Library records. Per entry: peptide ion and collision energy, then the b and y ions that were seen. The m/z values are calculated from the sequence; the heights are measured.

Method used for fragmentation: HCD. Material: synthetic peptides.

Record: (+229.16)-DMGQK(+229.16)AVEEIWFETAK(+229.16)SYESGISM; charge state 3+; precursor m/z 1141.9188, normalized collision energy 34
150.058 3 <y(1)>, 237.090 9 <y(2)>, 345.197 11 <b(1)>, 476.238 3 <b(2)>, 509.791 10 <b(5) 2+>, 533.259 2 <b(3)>, 545.310 14 <b(6) 2+>, 594.844 16 <b(7) 2+>, 659.365 33 <b(8) 2+>, 661.318 4 <b(4)>
723.887 100 <b(9) 2+>, 780.429 63 <b(10) 2+>, 873.468 21 <b(11) 2+>, 947.003 9 <b(12) 2+>, 1011.524 11 <b(13) 2+>, 1018.576 2 <b(5)>, 1062.048 4 <b(14) 2+>, 1089.613 3 <b(6)>, 1097.566 2 <b(15) 2+>, 1188.681 3 <b(7)>
1230.624 5 <y(9)>, 1276.195 4 <b(16) 2+>, 1301.661 3 <y(10)>, 1317.724 3 <b(8)>, 1402.708 6 <y(11)>, 1446.766 5 <b(9)>, 1465.764 2 <b(19) 2+>, 1537.791 3 <b(21) 2+>, 1559.850 5 <b(10)>, 1678.820 4 <y(13)>
1864.899 2 <y(14)>

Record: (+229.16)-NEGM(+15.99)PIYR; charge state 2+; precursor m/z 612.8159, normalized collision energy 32
175.119 82 <y(1)>, 344.213 27 <b(1)>, 473.256 55 <b(2)>, 530.277 27 <b(3)>, 548.319 36 <y(4)>, 677.313 100 <b(4)>, 752.376 18 <y(6)>, 881.419 9 <y(7)>, 887.449 36 <b(6)>, 1050.513 18 <b(7)>

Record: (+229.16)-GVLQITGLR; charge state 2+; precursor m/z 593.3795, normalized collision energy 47
175.119 100 <y(1)>, 287.192 54 <b(1)>, 288.203 9 <y(2)>, 345.224 17 <y(3)>, 386.260 89 <b(2)>, 446.272 14 <y(4)>, 499.344 89 <b(3)>, 559.356 8 <y(5)>, 627.403 92 <b(4)>, 687.415 6 <y(6)>
740.487 11 <b(5)>, 800.499 9 <y(7)>, 841.534 5 <b(6)>, 898.556 5 <b(7)>, 899.567 5 <y(8)>

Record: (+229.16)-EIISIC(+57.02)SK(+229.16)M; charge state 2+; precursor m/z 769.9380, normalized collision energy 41
359.213 100 <b(1)>, 472.297 60 <b(2)>, 507.316 11 <y(2)>, 585.381 32 <b(3)>, 594.348 15 <y(3)>, 672.413 33 <b(4)>, 695.412 2 <b(8) 2+>, 754.379 22 <y(4)>, 785.497 7 <b(5)>, 867.463 8 <y(5)>
945.528 4 <b(6)>, 954.495 16 <y(6)>, 1032.560 2 <b(7)>, 1067.579 9 <y(7)>, 1180.663 3 <y(8)>

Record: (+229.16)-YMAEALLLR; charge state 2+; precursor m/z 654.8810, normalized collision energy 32
175.119 100 <y(1)>, 393.234 50 <b(1)>, 524.274 17 <b(2)>, 585.408 50 <y(5)>, 724.354 50 <b(4)>, 785.488 33 <y(7)>, 795.391 83 <b(5)>, 908.475 100 <b(6)>, 916.528 50 <y(8)>, 1021.559 67 <b(7)>
1134.643 17 <b(8)>

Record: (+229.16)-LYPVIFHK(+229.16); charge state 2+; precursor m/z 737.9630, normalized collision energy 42
343.254 100 <b(1)>, 376.276 70 <y(1)>, 506.318 51 <b(2)>, 513.335 41 <y(2)>, 603.370 8 <b(3)>, 660.403 31 <y(3)>, 702.439 21 <b(4)>, 773.487 11 <y(4)>, 815.523 10 <b(5)>, 969.608 11 <y(6)>

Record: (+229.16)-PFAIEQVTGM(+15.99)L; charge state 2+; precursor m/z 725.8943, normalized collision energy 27
132.102 1 <y(1)>, 279.137 54 <y(2)>, 336.159 44 <y(3)>, 437.206 60 <y(4)>, 474.291 5 <b(2)>, 536.275 14 <y(5)>, 545.328 12 <b(3)>, 658.413 35 <b(4)>, 664.333 5 <y(6)>, 787.455 30 <b(5)>
793.376 3 <y(7)>, 915.514 71 <b(6)>, 1014.582 100 <b(7)>, 1115.630 57 <b(8)>, 1172.651 26 <b(9)>, 1319.687 3 <b(10)>

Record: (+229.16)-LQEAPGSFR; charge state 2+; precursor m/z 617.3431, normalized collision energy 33
175.119 55 <y(1)>, 322.187 8 <y(2)>, 343.254 54 <b(1)>, 466.241 3 <y(4)>, 471.313 34 <b(2)>, 563.294 36 <y(5)>, 600.355 81 <b(3)>, 634.331 70 <y(6)>, 671.393 100 <b(4)>, 763.373 21 <y(7)>
825.467 18 <b(6)>, 891.432 59 <y(8)>, 912.499 25 <b(7)>, 1059.567 20 <b(8)>